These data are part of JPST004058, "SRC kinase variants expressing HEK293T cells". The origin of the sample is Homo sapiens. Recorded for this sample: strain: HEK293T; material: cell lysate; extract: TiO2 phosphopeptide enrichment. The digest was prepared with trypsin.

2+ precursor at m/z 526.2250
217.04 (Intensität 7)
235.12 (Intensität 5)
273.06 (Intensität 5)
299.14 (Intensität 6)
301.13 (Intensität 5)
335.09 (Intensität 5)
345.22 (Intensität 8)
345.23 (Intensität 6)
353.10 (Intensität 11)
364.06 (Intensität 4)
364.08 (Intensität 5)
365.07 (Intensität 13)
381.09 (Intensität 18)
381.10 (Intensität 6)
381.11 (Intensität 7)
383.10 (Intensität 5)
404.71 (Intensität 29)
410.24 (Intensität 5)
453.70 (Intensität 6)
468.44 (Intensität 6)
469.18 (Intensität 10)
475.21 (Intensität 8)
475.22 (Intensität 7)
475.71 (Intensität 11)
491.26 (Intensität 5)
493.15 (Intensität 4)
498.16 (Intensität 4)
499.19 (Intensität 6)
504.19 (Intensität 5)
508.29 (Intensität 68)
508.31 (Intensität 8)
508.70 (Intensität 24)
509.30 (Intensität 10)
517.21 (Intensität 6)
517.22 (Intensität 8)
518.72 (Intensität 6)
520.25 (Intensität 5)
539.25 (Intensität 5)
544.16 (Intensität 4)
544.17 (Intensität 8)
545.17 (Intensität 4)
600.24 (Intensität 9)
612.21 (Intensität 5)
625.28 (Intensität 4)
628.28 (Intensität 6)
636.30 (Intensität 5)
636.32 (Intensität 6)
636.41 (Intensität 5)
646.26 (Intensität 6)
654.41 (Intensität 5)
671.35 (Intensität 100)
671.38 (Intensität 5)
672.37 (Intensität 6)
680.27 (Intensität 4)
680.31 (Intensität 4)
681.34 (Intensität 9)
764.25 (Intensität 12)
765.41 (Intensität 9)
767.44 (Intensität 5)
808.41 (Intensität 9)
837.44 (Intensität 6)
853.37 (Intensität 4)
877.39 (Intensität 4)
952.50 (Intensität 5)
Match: Y(ph)HYYGIR, 0.50 / Y(ph)HYYGLR, 0.50
Mass alone cannot separate the I and L versions.
Explained peaks for the leading candidate:
345.23 → y3
508.29 → y4
671.35 → y5
808.41 → y6
404.71 → y6++
381.10 → b2
544.16 → b3
764.25 → b5
491.26 → y4-NH3
353.10 → a2
517.22 → p-H2O++
301.13 → internal HY